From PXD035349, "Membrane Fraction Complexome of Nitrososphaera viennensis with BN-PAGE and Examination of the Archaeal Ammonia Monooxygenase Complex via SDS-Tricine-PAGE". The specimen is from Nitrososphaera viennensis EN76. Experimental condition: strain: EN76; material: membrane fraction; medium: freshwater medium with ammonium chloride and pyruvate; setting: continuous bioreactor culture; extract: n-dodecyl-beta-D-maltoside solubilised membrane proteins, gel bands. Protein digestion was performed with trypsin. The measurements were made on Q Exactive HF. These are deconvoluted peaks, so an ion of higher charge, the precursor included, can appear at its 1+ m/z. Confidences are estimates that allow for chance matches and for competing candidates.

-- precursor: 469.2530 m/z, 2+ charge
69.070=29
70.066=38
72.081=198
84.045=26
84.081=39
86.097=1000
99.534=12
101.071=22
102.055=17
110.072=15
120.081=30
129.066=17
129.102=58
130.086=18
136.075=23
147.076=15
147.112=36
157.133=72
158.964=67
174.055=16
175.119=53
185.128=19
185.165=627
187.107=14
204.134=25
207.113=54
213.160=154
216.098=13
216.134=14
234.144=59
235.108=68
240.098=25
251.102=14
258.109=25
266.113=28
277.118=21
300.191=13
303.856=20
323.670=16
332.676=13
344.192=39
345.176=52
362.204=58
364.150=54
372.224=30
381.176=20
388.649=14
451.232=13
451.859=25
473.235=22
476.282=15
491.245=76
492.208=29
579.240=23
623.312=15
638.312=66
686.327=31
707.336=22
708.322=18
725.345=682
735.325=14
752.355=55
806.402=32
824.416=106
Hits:
  IVSFEQSK, confident, 99%
PTMs: none
Elemental formula: C42H68N10O14
Calculated monoisotopic mass: 936.4916 Da
Precursor error: -0.2 ppm
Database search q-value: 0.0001
Protein match: Vitamin B12-dependent ribonucleotide reductase (nrdZ, A0A060HI75)
Position in protein: 83-90
Neutral mass: 936.491 Da
Order not fixed by the main ion series: none
Peak annotations:
147.112: y(1)
234.144: y(2)
362.204: y(3)
491.245: y(4)
638.312: y(5)
725.345: y(6)
824.416: y(7)
213.160: b(2)
300.191: b(3)
129.102: y(1)-H2O
130.086: y(1)-NH3
216.134: y(2)-H2O
344.192: y(3)-H2O
345.176: y(3)-NH3
473.235: y(4)-H2O
707.336: y(6)-H2O
708.322: y(6)-NH3
806.402: y(7)-H2O
185.165: a(2)
187.107: VS internal
207.113: SF-CO internal
216.098: QS internal
235.108: SF internal
240.098: EQ-H2O internal
258.109: EQ internal
277.118: FE internal
364.150: SFE internal
492.208: SFEQ internal
72.081: V immonium
84.045: E-H2O immonium
84.081: K-NH3 immonium
86.097: L/I immonium
101.071: Q immonium
102.055: E immonium
120.081: F immonium